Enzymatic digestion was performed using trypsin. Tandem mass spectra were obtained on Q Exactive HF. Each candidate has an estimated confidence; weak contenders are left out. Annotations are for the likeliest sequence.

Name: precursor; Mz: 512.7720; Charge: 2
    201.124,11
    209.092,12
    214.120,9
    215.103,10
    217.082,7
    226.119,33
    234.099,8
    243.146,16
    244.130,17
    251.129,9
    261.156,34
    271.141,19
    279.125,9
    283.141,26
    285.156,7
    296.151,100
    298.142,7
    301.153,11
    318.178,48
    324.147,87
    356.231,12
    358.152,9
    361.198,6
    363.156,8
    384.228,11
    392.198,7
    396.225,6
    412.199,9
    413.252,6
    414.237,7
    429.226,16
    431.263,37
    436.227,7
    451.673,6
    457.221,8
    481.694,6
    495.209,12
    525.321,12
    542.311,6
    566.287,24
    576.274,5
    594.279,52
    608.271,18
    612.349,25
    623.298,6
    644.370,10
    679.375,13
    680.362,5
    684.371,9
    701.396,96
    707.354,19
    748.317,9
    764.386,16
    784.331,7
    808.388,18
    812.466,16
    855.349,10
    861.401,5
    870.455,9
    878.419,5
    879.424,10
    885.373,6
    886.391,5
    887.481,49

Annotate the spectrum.
a2+	296.151
y8+	701.396
b2+	324.147
b6+	594.279
y9+	887.481
y3+	318.178
y4+	431.263
y2+	261.156
a6+	566.287
int. GGGV	271.141
y2-NH3+	244.130
y2-H2O+	243.146
b8+	764.386
b5+	495.209
y3-NH3+	301.153
int. VLGN	384.228
y7+	644.370
int. WGGG	358.152
y9-NH3+	870.455
y8-NH3+	684.371
int. GGV	214.120
b3-H2O+	363.156
y4-NH3+	414.237
int. LGN	285.156
y4-H2O+	413.252
b9+	878.419
b6-H2O+	576.274
b9-NH3+	861.401

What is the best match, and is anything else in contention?
HWGGGVLGNK
Estimated confidence: firm

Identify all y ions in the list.
y2, y3, y4, y7, y8 and y9.

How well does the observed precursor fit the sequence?
The error is +4.3 ppm relative to the theoretical m/z of 512.7698.